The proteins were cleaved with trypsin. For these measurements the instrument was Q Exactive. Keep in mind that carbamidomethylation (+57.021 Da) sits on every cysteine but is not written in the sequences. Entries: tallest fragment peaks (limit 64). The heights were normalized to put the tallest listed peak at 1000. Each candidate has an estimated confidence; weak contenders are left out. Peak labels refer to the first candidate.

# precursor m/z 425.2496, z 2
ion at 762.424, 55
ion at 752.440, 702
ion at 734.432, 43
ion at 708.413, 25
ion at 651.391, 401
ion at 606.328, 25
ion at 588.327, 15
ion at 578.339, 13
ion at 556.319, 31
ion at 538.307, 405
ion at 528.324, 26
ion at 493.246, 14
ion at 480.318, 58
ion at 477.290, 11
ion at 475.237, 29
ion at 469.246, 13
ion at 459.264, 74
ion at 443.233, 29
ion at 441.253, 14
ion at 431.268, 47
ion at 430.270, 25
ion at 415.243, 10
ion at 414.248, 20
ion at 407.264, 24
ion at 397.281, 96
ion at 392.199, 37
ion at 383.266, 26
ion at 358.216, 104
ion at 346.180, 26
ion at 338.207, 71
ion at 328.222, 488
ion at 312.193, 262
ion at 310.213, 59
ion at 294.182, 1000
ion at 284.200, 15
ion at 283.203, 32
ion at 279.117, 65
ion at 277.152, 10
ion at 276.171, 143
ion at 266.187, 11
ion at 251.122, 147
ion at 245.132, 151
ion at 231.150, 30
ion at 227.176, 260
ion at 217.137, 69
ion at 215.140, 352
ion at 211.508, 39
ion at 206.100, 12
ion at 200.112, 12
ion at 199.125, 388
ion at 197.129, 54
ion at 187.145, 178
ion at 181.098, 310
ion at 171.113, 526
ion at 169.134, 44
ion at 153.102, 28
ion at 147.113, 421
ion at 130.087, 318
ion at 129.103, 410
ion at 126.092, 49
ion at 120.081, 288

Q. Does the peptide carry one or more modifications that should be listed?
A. No.

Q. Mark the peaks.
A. Imm-F 120.081; y1-H2O 129.103; y1-NH3 130.087; y1 147.113; a2 171.113; b2-H2O 181.098; internal TL-CO 187.145; internal TL-H2O 197.129; internal TL 215.140; internal LM-CO 217.137; internal LL 227.176; internal LM 245.132; internal MF-CO 251.122; y2-H2O 276.171; y2-NH3 277.152; internal MF 279.117; a3 284.200; y2 294.182; internal TLL-H2O 310.213; b3 312.193; internal TLL 328.222; internal LLM 358.216; internal LMF 392.199; b4-H2O 407.264; internal TLLM 459.264; a5 528.324; y4 538.307; b5 556.319; y5 651.391; y6-H2O 734.432; y6 752.440

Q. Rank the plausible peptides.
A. PTLLMFK
Probability correct: 95%
Close rivals: none

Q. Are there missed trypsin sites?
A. No missed cleavages.

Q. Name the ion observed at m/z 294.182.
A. The peak at m/z 294.182 is the ion y2, which here means the last 2 residues (FK), charge 1+.

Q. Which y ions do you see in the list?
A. y1, y2, y4, y5 and y6.

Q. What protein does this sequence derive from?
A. Thioredoxin (trx-1, Q57AF5), residues 75 to 81.